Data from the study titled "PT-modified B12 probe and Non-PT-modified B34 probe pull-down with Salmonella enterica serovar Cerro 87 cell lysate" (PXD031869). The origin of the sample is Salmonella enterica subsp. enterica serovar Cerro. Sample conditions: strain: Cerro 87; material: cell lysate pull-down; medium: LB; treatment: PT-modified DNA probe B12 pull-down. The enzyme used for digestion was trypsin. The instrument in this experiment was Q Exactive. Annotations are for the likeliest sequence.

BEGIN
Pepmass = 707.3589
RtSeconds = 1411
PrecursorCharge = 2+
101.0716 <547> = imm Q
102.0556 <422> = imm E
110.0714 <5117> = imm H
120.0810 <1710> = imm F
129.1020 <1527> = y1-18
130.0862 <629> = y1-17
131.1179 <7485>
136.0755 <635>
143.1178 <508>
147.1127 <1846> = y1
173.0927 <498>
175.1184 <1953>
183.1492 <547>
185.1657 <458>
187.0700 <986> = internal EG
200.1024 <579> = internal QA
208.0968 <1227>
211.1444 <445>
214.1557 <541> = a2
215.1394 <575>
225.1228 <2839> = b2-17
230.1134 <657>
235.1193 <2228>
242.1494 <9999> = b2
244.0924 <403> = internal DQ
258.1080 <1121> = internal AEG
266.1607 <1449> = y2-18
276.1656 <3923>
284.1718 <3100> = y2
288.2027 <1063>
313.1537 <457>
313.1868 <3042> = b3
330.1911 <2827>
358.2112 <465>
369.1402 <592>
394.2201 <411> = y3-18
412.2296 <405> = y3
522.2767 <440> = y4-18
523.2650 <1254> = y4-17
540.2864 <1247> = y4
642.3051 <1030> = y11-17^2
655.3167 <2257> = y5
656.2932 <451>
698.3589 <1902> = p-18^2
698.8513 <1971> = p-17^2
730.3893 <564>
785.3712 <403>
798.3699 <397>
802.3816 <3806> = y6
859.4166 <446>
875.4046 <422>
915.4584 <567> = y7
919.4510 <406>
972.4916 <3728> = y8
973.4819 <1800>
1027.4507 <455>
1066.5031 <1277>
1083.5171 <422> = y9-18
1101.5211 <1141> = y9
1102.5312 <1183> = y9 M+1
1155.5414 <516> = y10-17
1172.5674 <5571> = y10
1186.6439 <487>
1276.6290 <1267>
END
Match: LQAEGLFDQQHK
Reliability: firm
Next best: nothing close
Calculated mass: 1412.7048 Da; Precursor error: -1.1 ppm; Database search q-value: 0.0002; Observed mass: 1412.703 Da; Order not fixed by the main ion series: L1-Q2